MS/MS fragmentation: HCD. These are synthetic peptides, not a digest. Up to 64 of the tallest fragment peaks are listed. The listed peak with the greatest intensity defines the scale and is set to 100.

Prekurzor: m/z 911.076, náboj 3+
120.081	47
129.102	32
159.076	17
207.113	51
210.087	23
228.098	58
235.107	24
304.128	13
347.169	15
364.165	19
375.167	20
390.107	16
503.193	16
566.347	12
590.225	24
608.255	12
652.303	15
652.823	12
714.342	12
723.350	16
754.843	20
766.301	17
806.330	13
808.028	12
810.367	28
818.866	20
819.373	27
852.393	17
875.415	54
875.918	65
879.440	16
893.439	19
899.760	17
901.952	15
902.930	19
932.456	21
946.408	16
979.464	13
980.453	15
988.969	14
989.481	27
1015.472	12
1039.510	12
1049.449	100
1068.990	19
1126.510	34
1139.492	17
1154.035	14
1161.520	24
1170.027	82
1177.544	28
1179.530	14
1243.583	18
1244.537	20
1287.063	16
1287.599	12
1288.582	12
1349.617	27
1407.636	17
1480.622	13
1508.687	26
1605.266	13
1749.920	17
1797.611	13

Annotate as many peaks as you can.
m/z 364.165: y3
m/z 766.301: y6
m/z 1049.449: y9
m/z 1177.544: y10
m/z 1407.636: y12
m/z 1508.687: y13
m/z 754.843: y13(2+)
m/z 818.866: y14(2+)
m/z 875.415: y15(2+)
m/z 988.969: y17(2+)
m/z 1068.990: y18(2+)
m/z 1126.510: y19(2+)
m/z 1170.027: y20(2+)
m/z 1287.063: y22(2+)
m/z 159.076: b2
m/z 129.102: y1-18
m/z 1288.582: y11-18
m/z 810.367: y14-17(2+)
m/z 980.453: y17-17(2+)
m/z 1161.520: y20-17(2+)
m/z 228.098: b3-18
m/z 375.167: b4-18
m/z 207.113: internal SF-28
m/z 235.107: internal SF
m/z 390.107: internal DC(+57.02)N
m/z 503.193: internal DC(+57.02)NI
m/z 120.081: F immonium
m/z 819.373: y14(2+)+i
m/z 875.918: y15(2+)+i

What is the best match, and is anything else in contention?
  ASSFSDC(+57.02)NIIQTTEKPSVC(+57.02)NQC(+57.02)GK - 99%

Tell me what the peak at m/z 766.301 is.
The identity of the m/z 766.301 peak is y6: the last 6 residues (CNQCGK), charge 1+.

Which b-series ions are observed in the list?
b2.

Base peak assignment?
The ion observed at m/z 1049.449 is y9. It represents the last 9 residues (PSVCNQCGK), charge 1+.

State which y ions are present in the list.
y3, y6, y9, y10, y12, y13, y14, y15, y17, y18, y19, y20 and y22.